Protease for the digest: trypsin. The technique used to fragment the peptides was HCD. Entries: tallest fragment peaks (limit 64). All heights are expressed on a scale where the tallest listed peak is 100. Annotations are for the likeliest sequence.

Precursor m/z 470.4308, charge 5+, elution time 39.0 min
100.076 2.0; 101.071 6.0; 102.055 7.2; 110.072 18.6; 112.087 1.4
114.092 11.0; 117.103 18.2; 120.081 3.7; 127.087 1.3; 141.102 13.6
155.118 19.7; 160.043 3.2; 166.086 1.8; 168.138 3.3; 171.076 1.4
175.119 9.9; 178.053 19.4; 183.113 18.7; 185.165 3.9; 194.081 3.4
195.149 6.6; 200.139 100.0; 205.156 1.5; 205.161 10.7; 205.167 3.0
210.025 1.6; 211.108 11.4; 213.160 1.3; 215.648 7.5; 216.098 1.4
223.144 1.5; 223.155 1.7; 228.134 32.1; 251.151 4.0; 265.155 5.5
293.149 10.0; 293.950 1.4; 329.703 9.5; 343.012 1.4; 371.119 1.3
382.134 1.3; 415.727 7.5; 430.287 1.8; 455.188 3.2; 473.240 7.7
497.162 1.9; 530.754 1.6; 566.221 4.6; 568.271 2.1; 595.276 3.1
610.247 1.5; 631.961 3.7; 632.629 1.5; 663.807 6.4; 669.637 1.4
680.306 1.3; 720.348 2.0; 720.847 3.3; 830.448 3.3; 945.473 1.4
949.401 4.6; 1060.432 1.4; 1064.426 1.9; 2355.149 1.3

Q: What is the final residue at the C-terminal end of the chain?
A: Arginine (R)

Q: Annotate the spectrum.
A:
175.119 → y1+ +R
430.287 → y3+ +VR
215.648 → y3++
329.703 → y5++ +VE
830.448 → y7+ +GD
415.727 → y7++
945.473 → y8+ +N(+0.98)
473.240 → y8++
530.754 → y9++ +D
595.276 → y10++ +E
663.807 → y11++ +H
720.348 → y12++ +L
631.961 → y16+++
228.134 → b2+ +NI
211.108 → b2-NH3+
200.139 → a2+
185.165 → internal IV-CO
213.160 → internal IV
216.098 → internal QS
223.155 → internal HL-CO
251.151 → internal HL
382.134 → internal HED
455.188 → internal STEH
497.162 → internal HEDN(+0.98)
101.071 → Q immonium
102.055 → E immonium
110.072 → H immonium
112.087 → R-NH3 immonium
720.847 → y12++ isotope

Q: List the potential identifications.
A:
  NIVQSTEHLHEDN(+0.98)GDVEVRR (confident)